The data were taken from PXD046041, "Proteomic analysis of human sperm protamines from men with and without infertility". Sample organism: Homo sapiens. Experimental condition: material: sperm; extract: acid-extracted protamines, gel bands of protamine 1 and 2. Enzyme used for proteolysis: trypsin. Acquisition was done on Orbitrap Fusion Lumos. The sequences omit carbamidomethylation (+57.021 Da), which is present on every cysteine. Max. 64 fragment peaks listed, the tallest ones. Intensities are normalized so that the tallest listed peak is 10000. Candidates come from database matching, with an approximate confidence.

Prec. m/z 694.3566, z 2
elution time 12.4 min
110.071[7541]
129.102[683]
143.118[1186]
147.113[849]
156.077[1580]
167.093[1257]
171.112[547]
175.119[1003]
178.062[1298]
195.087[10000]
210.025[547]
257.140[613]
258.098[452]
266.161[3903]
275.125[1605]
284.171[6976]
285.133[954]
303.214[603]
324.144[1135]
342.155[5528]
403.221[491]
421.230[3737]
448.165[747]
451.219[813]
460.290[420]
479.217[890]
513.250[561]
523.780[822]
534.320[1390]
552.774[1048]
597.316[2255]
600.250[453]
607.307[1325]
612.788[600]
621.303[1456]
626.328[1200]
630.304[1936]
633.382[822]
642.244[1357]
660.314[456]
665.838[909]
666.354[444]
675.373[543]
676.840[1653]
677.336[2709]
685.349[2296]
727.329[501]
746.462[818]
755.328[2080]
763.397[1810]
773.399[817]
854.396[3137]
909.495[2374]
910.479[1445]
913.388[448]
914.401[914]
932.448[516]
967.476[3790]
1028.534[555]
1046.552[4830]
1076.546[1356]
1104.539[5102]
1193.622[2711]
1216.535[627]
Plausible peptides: {"GHFHM[Dioxidation]IVIHHK": 0.90}
Mods: dioxidation on M5 | Calculated mass: 1386.6979 Da | Backbone bonds with an ion: 10 of 10
Assignments: Imm-H (110.071), y1-H2O (129.102), y1 (147.113), a2 (167.093), b2 (195.087), int HF-CO (257.140), y2-H2O (266.161), int HH (275.125), y2 (284.171), int HF (285.133), b3-H2O (324.144), b3 (342.155), y3-H2O (403.221), y3 (421.230), int FHM[Dioxidation] (448.165), a4 (451.219), b4 (479.217), int HM[Dioxidation]IV (513.250), y8++ (523.780), b9++ (552.774), y9++ (597.316), b10++ (621.303), y5 (633.382), b5 (642.244), y10++ (665.838), precursor-H2O++ (685.349), a6 (727.329), y6 (746.462), b6 (755.328), b7 (854.396), y7 (909.495), b8 (967.476), y8 (1046.552), a9 (1076.546), b9 (1104.539), y9 (1193.622)